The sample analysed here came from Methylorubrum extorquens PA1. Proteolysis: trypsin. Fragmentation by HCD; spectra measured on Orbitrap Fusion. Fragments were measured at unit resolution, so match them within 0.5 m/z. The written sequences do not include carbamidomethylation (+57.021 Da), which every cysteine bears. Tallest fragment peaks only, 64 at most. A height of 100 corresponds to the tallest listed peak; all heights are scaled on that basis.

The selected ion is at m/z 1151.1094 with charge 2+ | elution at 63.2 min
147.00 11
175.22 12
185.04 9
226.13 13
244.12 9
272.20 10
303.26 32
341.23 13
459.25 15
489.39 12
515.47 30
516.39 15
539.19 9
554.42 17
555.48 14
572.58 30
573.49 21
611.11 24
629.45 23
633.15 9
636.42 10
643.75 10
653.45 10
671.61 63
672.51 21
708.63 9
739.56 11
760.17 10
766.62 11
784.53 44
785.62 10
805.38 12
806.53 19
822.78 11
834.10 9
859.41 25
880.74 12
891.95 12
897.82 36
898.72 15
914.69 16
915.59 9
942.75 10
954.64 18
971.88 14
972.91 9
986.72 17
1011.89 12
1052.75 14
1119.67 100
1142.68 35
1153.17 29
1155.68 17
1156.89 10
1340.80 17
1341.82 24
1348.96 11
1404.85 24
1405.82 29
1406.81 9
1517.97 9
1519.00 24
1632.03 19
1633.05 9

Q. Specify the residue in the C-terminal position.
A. Lysine, K.

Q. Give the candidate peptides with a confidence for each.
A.
1. TNDKLVILGGAM[Oxidation]GTTALNPDGVK	99%

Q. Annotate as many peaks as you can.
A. y3 or a3 = 303.26 | b4 = 459.25 | y5 = 515.47 | b5-H2O = 554.42 | b5 = 572.58 | y6 = 629.45 | b6-H2O = 653.45 | b6 = 671.61 | b6 13C = 672.51 | b7-H2O = 766.62 | b7 = 784.53 | b7 13C = 785.62 | b8-NH3 = 880.74 | b8 = 897.82 | b8 13C = 898.72 | y9 = 914.69 | y9 13C = 915.59 | b19++ = 942.75 | b9 = 954.64 | b10 = 1011.89 | y15 = 1404.85 | y16 = 1517.97

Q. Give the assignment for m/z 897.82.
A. The ion b8 gives the peak at m/z 897.82; it corresponds to the first 8 residues (TNDKLVIL), charge 1+.

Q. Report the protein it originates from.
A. Large ribosomal subunit protein uL10 (rplJ, A9W8N6), residues 99 to 121.

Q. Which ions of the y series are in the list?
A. y5, y6, y9, y15 and y16.

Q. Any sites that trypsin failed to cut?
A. Count: 1. Location: after K4.